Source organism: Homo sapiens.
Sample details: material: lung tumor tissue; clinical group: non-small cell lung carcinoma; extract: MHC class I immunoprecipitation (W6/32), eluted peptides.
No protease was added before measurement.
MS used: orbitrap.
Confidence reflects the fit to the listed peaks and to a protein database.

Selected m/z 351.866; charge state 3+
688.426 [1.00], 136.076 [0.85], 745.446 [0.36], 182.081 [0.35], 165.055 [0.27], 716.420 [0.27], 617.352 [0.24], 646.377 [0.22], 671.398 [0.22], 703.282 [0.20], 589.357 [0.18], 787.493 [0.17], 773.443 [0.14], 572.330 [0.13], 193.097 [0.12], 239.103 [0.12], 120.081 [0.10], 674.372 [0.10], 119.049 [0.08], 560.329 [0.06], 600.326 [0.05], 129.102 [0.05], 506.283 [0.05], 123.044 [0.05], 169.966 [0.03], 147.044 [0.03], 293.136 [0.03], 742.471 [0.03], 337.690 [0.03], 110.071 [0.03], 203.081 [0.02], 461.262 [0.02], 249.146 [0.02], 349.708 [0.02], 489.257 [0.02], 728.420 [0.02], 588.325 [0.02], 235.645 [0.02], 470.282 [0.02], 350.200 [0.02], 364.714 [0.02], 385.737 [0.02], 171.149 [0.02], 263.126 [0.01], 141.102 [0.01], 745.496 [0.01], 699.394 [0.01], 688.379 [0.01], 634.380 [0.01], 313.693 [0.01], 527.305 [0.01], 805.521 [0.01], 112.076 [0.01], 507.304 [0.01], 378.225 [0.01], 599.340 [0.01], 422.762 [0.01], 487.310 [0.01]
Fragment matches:
120.08,b2-H2O 2+
136.08,Imm-Y
182.08,y1
235.65,b4 2+
239.10,y2
349.71,b6-H2O 2+
350.20,b6-NH3 2+
470.28,b4
489.26,int. QRGF
589.36,a5
599.34,b5-H2O
600.33,b5-NH3
617.35,b5
688.43,a6
699.39,b6-NH3
716.42,b6
Rank 1: KQRGFVVGY
P(correct): 99%
Alternatives: none
Bond coverage: 5 of 8; Taxon: Homo sapiens; Measured neutral mass: 1052.576 Da